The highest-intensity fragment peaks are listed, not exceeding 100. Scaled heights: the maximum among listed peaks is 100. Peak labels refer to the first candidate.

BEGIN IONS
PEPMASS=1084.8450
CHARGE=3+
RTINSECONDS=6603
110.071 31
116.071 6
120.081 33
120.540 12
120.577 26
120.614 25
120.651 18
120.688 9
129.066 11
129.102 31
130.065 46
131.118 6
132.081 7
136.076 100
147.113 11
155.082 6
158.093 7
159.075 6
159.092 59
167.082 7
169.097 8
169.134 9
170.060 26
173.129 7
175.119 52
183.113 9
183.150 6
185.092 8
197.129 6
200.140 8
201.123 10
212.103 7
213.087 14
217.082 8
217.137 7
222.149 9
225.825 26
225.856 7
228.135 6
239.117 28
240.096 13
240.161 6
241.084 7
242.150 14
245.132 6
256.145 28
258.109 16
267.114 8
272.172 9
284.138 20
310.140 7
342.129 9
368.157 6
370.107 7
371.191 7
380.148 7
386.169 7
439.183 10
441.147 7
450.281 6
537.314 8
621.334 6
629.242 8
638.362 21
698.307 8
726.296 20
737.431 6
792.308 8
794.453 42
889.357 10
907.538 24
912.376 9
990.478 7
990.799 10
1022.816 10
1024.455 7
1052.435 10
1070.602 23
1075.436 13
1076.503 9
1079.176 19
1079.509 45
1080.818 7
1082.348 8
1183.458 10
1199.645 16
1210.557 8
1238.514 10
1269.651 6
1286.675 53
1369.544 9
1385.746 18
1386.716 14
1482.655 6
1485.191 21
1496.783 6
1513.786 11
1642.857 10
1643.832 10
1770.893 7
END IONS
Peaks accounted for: 120.081 [immonium F]; 136.076 [immonium Y]; 158.093 [y1-NH3]; 159.075 [internal TG]; 159.092 [immonium W]; 173.129 [internal VT-CO]; 175.119 [y1]; 183.113 [internal VT-H2O]; 185.092 [internal PD-CO]; 200.140 [internal QV-CO]; 201.123 [internal VT]; 213.087 [internal PD]; 217.082 [internal SE]; 217.137 [internal ML-CO]; 228.135 [internal QV]; 240.096 [internal QE-H2O]; 242.150 [internal LQ]; 245.132 [internal ML]; 256.145 [a2]; 258.109 [internal QE]; 284.138 [b2]; 310.140 [internal PPD]; 342.129 [internal PDE]; 368.157 [internal QEQ-H2O]; 371.191 [internal LQE]; 380.148 [internal SEY]; 386.169 [internal QEQ]; 439.183 [internal PPDE]; 450.281 [y3]; 537.314 [y4]; 621.334 [y5-NH3]; 629.242 [internal PDETGE]; 638.362 [y5]; 737.431 [y6]; 794.453 [y7]; 907.538 [y8]; 912.376 [b8]; 1022.816 [y26^3+]; 1070.602 [y9]; 1075.436 [b9]; 1079.176 [precursor-NH3^3+]; 1079.509 [precursor-NH3^3+ 13C]; 1199.645 [y10]; 1238.514 [b10]; 1269.651 [y11-NH3]; 1286.675 [y11]; 1369.544 [b11]; 1385.746 [y12]; 1485.191 [y25^2+]; 1496.783 [y13-NH3]; 1513.786 [y13]; 1642.857 [y14]; 1770.893 [y15]
Rank 1: WPPDETGEYYMLQEQVSEYLGVTSFKR - secure
Formula: C148H214N34O47S
Mass error: +0.3 ppm
Source protein: PHD finger protein 10 (PHF10, Q8WUB8)
Order taken from the database: P3-E8, F25-K26

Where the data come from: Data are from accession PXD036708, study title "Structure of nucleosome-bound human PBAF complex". Source organism: Homo sapiens. Structural study of the recombinant 13-subunit human PBAF chromatin remodeling complex bound to an in vitro acetylated nucleosome in the ADP-BeF3 state. Cross-linking mass spectrometry of the PBAF-nucleosome complex supported cryo-EM model building; the three runs are repeat injections of one cross-linked sample. Recorded for this sample: strain: Expi293F; material: purified recombinant PBAF complex bound to acetylated nucleosome; treatment: DSS cross-linking with ADP-BeF3. Protein digestion was performed with trypsin. Setup: Q Exactive, HCD.